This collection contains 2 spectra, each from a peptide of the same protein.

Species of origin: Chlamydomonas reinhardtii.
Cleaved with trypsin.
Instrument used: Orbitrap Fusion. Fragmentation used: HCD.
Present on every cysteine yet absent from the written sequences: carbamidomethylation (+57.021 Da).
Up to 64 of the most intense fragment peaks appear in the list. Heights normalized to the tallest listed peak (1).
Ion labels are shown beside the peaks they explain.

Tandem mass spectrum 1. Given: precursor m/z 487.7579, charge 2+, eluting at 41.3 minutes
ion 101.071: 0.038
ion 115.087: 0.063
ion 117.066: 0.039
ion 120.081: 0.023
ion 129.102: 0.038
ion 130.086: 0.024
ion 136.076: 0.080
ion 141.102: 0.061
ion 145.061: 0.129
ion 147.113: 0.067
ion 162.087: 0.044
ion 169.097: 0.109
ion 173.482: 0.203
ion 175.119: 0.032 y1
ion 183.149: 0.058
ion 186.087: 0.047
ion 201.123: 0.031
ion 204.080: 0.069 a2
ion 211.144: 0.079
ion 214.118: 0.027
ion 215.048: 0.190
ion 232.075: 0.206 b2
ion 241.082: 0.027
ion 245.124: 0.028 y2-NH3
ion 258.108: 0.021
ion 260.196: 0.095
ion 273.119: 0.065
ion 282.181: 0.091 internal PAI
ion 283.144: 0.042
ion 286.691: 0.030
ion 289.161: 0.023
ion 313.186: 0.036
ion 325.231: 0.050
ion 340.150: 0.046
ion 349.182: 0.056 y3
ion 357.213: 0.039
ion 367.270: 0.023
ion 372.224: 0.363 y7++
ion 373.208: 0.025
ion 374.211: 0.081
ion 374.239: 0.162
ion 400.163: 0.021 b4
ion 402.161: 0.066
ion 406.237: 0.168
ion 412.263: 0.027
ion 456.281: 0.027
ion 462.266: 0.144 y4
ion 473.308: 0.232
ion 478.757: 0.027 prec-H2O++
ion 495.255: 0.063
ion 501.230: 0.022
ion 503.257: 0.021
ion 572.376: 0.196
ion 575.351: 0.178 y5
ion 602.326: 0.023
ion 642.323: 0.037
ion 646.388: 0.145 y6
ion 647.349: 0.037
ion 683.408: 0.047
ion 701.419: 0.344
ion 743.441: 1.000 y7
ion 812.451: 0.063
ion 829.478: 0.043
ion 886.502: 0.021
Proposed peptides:
1. ACPAIISSR (prob. 0.99)

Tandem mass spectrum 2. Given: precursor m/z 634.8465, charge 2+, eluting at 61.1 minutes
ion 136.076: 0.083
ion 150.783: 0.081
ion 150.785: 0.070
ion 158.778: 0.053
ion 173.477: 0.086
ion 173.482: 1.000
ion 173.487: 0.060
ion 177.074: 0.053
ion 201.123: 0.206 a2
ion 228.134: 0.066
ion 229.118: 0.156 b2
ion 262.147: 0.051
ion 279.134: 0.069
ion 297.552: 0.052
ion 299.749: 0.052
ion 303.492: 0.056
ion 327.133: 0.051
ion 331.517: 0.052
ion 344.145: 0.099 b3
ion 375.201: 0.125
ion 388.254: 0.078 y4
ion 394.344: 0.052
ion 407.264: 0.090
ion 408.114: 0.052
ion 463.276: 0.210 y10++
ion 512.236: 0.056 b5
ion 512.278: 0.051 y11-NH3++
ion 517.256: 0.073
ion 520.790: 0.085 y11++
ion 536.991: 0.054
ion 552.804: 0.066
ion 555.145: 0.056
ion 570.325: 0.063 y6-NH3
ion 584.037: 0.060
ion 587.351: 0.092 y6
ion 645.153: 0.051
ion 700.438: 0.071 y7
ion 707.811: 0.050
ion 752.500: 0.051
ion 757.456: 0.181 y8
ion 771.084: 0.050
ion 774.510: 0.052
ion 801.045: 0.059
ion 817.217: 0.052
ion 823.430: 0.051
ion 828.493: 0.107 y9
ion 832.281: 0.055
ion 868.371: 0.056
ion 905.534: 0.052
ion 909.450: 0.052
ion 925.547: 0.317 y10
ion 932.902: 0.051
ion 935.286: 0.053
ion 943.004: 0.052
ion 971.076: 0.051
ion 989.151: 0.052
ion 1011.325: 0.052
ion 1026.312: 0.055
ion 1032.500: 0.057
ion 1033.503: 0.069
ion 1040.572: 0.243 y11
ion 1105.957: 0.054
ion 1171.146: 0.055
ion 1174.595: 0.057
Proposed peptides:
1. VEDPAGLQAGLAK (prob. 0.99)

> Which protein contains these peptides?
Phosphoglycerate dehydrogenase (CHLRE_07g344400v5, A0A2K3DKV5).

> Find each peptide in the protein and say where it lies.
VEDPAGLQAGLAK (463-475), ACPAIISSR (476-484).

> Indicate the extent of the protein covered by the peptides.
Of 509 residues, they cover 22 (4%).